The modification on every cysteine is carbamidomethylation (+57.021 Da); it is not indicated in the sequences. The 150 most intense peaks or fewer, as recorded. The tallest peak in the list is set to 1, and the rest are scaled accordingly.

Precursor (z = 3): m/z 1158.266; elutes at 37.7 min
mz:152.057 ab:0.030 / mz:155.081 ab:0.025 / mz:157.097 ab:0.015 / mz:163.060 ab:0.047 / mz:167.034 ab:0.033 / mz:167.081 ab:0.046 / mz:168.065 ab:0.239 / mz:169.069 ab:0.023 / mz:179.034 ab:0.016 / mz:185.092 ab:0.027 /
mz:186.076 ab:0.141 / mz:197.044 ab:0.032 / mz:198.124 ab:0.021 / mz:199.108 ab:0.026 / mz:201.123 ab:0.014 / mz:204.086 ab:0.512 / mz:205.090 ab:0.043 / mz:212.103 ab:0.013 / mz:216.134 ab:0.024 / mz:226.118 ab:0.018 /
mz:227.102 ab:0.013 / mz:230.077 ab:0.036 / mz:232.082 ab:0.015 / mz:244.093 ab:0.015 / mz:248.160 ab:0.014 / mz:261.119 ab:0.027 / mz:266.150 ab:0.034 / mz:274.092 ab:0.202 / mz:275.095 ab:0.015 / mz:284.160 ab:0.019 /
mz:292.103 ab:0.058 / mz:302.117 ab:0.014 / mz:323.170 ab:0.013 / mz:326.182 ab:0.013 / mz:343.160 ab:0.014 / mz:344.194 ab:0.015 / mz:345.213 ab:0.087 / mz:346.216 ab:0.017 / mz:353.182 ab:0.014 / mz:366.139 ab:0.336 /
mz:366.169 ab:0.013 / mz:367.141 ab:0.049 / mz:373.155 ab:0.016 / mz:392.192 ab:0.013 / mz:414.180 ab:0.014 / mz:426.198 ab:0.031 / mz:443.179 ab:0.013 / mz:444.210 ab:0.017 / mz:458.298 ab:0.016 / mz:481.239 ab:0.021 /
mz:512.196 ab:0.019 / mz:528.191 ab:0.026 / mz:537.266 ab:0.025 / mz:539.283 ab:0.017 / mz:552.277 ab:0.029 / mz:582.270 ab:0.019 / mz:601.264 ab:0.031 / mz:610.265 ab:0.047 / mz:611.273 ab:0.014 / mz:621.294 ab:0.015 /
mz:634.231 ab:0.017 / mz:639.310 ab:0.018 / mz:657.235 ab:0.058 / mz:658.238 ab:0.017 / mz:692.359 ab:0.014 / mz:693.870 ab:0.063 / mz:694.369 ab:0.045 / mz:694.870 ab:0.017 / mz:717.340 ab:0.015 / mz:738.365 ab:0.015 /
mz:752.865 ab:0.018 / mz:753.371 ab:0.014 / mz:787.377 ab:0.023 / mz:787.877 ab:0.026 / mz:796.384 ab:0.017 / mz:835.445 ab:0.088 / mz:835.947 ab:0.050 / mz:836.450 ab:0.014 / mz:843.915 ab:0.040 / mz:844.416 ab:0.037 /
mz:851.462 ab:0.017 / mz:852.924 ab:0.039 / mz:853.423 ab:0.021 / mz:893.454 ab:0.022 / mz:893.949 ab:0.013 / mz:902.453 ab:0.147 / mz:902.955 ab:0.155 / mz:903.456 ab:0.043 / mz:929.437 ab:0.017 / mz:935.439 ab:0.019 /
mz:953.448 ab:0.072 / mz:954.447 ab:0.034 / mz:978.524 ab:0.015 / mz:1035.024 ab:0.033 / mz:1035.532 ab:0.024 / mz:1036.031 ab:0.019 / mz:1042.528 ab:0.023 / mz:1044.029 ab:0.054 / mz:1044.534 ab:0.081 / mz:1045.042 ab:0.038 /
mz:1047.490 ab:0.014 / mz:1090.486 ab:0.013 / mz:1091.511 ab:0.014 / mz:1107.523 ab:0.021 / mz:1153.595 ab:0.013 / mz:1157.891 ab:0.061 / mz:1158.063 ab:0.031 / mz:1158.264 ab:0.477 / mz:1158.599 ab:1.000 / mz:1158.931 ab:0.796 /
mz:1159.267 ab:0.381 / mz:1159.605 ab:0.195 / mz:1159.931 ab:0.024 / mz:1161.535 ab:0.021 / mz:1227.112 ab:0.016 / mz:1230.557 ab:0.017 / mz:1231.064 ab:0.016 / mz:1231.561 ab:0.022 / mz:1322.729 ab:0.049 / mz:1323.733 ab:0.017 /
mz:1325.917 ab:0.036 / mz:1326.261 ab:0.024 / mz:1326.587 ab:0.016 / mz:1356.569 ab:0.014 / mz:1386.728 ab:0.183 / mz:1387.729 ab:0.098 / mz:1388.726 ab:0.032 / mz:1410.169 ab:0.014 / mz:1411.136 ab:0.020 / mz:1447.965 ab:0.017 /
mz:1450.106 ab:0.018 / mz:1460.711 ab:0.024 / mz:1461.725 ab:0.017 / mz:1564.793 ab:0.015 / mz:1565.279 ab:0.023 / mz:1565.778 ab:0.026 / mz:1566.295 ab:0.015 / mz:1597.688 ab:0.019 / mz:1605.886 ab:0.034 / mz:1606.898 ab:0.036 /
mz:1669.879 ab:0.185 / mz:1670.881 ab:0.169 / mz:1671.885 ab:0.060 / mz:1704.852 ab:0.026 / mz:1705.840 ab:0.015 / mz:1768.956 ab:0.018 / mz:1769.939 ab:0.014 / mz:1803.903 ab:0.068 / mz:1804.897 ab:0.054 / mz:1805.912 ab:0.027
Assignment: AGSKPPSCPAPGPTGAASIVPSVPGM(ox)ALDLSQIPTK, probability 0.90
Modifications: oxidation on M26; Chemical formula: C151H250N40O49S2; Calculated monoisotopic mass: 3471.7742 Da; Matched intensity: 62%; Bonds covered: 12 of 35; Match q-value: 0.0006; Stretches of unproven order: A1-K4, P5-A10, P11-G12, P13-A16, P21-V23, P24-Q32, T35-K36
Peaks accounted for: 226.118 APG internal; 248.160 y2; 266.150 PAP internal; 284.160 VPS internal; 302.117 PGM(ox) internal; 323.170 PAPG internal; 326.182 b4-H2O; 344.194 b4; 345.213 y3; 346.216 y3 iso1; 353.182 PGPT internal; 373.155 PGM(ox)A internal; 444.210 DLSQ internal; 458.298 y4; 481.239 PGPTGA internal; 601.264 PGM(ox)ALD internal; 610.265 PPSCPA internal; 611.273 PPSCPA internal iso1; 693.870 y13++; 694.369 y13++ iso1; 694.870 y13++ iso2; 717.340 b16++; 752.865 b17++; 753.371 b17++ iso1; 787.377 b18-H2O++; 787.877 b18-NH3++; 796.384 b18++; 835.445 y16++; 835.947 y16++ iso1; 836.450 y16++ iso2; 843.915 b19-H2O++; 844.416 b19-H2O++ iso1; 852.924 b19++; 853.423 b19++ iso1; 893.454 b20-H2O++; 893.949 b20-H2O++ iso1; 902.453 b20++; 902.955 b20++ iso1; 903.456 b20++ iso2; 935.439 b10-H2O; 953.448 b10; 954.447 b10 iso1; 1035.024 b23-H2O++; 1035.532 b23-H2O++ iso1; 1036.031 b23-H2O++ iso2; 1044.029 b23++; 1044.534 b23++ iso1; 1045.042 b23++ iso2; 1090.486 b12-NH3; 1107.523 b12; 1158.264 prec+++; 1158.599 prec+++ iso1; 1158.931 prec+++ iso2; 1159.267 prec+++ iso3; 1322.729 y13-CH4SO; 1323.733 y13-CH4SO iso1; 1386.728 y13; 1387.729 y13 iso1; 1388.726 y13 iso2; 1564.793 b33++; 1605.886 y16-CH4SO; 1606.898 y16-CH4SO iso1; 1669.879 y16; 1670.881 y16 iso1; 1671.885 y16 iso2; 1704.852 b19; 1768.956 y17; 1803.903 b20; 1804.897 b20 iso1; 1805.912 b20 iso2

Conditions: Protease for the digest: trypsin. Note that fragmentation was by HCD.